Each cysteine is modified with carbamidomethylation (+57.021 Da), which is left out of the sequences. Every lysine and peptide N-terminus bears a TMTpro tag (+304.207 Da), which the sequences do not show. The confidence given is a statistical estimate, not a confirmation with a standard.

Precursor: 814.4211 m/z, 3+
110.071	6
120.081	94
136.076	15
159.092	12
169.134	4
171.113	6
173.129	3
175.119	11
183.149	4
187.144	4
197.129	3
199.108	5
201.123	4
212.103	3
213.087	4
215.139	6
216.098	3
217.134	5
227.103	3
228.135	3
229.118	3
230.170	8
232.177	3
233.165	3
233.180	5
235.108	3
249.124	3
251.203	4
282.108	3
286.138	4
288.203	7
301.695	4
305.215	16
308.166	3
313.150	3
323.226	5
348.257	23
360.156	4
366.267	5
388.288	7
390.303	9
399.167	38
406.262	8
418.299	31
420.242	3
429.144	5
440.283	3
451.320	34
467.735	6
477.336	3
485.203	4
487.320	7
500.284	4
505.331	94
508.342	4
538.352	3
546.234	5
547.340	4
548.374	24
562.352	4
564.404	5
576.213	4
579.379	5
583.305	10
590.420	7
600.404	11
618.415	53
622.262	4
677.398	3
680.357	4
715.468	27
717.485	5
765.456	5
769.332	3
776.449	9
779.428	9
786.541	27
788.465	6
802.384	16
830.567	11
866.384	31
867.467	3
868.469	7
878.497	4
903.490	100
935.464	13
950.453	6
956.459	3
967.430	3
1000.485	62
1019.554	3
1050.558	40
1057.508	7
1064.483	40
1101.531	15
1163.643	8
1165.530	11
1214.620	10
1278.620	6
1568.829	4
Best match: TVPWDFLLTPTPFGNM[+15.9949]ER, probability 99%
Modifications: oxidation on M16 | Bonds covered: 13 of 17 | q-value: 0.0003 | Source protein: Transmembrane protein 132B (Tmem132b, A0A0G2K3D9) | Organism: Rattus norvegicus | Observed mass: 2440.241 Da
Peak annotations:
y(1)	175.119
y(5)	622.262
y(6)	769.332
y(7)	866.384
y(8)	967.430
y(9)	1064.483
y(10)	1165.530
y(11)	1278.620
b(1)	406.262
b(2)	505.331
b(4)	788.465
b(5)	903.490
b(6)	1050.558
b(7)	1163.643
y(7)-CH4SO	802.384
y(9)-CH4SO	1000.485
y(10)-CH4SO	1101.531
y(11)-CH4SO	1214.620
b(2)-H2O	487.320
a(2)	477.336
internal PWD	399.167
internal PWDF	546.234
immonium F	120.081
immonium W	159.092
whole tag	305.215

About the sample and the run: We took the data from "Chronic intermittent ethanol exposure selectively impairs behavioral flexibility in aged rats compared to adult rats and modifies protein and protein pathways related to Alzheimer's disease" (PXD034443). Biological source: Rattus norvegicus. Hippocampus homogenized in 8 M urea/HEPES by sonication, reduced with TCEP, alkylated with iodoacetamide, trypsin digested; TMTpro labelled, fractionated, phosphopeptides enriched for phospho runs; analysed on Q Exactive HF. Recorded for this sample: material: hippocampus; time: aged (70 weeks old at start); tmt mix: ethanol gavage and water gavage rats; fraction: 18. Peptides were generated by digestion with trypsin. Spectra from Q Exactive HF.